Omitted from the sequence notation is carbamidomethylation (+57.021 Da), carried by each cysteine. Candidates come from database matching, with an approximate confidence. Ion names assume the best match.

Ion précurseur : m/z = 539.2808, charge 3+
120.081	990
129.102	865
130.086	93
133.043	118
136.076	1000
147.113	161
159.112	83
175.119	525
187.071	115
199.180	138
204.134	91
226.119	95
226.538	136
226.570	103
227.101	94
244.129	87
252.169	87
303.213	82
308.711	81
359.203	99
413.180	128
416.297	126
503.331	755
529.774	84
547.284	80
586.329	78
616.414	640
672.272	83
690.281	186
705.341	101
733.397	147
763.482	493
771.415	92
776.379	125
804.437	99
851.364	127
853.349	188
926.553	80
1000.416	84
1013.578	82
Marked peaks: 120.081 imm F, 133.043 a1+, 136.076 imm Y, 175.119 y1+, 244.129 internal DK, 252.169 y4++, 303.213 y2+, 308.711 y5++, 416.297 y3+, 503.331 y4+, 616.414 y5+, 672.272 b6-H2O+, 690.281 b6+, 763.482 y6+, 853.349 b7+, 926.553 y7+, 1000.416 b8+, 1013.578 y8+
Peptide: CDKAQSYFLSIKR
Estimated probability: 0.99
Also possible: none in contention
Calculated monoisotopic mass: 1614.8188 Da
Matched intensity: 64%
Cleavages seen: 8 of 12
Source protein: TIGR00153 family protein (Ferpe_1754, H9UE64)
Residues: 42-54
Organism: Fervidobacterium pennivorans
Observed mass: 1614.821 Da
Residues the ladder does not order: C1-Q5

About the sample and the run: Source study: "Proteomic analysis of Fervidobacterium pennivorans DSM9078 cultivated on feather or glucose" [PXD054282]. Species sampled: Fervidobacterium pennivorans DSM 9078. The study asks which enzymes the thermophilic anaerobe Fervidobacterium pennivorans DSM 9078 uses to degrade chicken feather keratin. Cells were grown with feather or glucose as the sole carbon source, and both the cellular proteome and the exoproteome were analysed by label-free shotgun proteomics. Conditions of this sample: strain: DSM 9078; genome: CP003260. The digest was prepared with trypsin. Analysis was carried out on Orbitrap Exploris 480.